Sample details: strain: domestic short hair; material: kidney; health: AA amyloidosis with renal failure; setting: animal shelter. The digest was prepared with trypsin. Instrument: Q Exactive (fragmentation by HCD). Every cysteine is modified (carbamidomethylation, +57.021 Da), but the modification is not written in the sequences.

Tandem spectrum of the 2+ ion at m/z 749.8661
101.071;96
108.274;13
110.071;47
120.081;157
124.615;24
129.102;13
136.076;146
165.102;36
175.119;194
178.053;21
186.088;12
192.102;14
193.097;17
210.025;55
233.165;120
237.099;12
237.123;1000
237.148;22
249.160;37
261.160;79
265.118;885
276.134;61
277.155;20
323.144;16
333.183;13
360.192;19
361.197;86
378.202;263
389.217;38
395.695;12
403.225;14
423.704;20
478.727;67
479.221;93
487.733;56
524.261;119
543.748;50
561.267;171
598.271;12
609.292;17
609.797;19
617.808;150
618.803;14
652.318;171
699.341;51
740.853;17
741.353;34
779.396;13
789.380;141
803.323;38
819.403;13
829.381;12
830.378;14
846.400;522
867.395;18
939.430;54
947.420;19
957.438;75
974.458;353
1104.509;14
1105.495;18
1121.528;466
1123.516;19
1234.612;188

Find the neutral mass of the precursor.
First m/z − 1.00728, then × 2: 1497.718 Da.

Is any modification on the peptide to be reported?
No, nothing to report.

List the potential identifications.
TYLFQGHQYWR
ID confidence: 0.99

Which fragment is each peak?
y1 +R at 175.119; y2 +W at 361.197; y3 +Y at 524.261; y4 +Q at 652.318; y5 +H at 789.380; y6 +G at 846.400; y6^2 at 423.704; y7 +Q at 974.458; y7^2 at 487.733; y8 +F at 1121.528; y8^2 at 561.267; y9 +L at 1234.612; y9^2 at 617.808; y10^2 +Y at 699.341; b2 +TY at 265.118; b3 +L at 378.202; y6-NH3 at 829.381; y7-NH3 at 957.438; y7-NH3^2 at 479.221; y8-NH3 at 1104.509; y9-NH3^2 at 609.292; b3-H2O at 360.192; b7-NH3 at 830.378; a2 at 237.123; precursor-H2O^2 at 740.853; precursor-NH3^2 at 741.353; int(QG) at 186.088; int(LF-CO) at 233.165; int(YL-CO) at 249.160; int(LF) at 261.160; int(FQ) at 276.134; int(YL) at 277.155; int(QGH) at 323.144; int(LFQ) at 389.217; immonium Q at 101.071; immonium H at 110.071; immonium F at 120.081; immonium Y at 136.076; y9-NH3^2 13C at 609.797